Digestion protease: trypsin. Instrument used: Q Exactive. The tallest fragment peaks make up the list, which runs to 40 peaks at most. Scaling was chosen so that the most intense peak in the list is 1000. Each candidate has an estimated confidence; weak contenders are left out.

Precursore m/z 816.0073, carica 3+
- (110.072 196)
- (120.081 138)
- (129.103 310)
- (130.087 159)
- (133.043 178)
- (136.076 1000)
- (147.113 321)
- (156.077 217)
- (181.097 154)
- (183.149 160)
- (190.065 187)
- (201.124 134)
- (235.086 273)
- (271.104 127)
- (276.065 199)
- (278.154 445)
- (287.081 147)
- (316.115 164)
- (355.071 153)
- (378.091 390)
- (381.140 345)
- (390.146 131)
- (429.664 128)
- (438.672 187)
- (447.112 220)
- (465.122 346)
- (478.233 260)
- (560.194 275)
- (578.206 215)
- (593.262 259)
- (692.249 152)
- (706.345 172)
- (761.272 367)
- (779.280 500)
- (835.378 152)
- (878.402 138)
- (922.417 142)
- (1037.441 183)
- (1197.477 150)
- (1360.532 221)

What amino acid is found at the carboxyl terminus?
The residue is lysine (K).

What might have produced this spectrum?
1. [+57.0215]-C[+57.0215]C[+57.0215]SINSPPLYC[+57.0215]DSEIDAEMK, probability 0.90

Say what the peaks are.
129.103  y1-H2O
130.087  y1-NH3
133.043  imm. C(cam)
136.076  imm. Y
147.113  y1
190.065  a1
201.124  int. SI
276.065  int. C[+57.0215]D
278.154  y2
316.115  int. DAE
378.091  b2
447.112  b3-H2O
465.122  b3
478.233  y4
560.194  b4-H2O
578.206  b4
593.262  y5
692.249  b5
706.345  y6
761.272  b6-H2O
779.280  b6
922.417  y8
1037.441  y9
1197.477  y10
1360.532  y11

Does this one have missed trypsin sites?
It has none.

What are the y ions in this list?
y1, y2, y4, y5, y6, y8, y9, y10 and y11.

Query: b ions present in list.
b2, b3, b4, b5 and b6.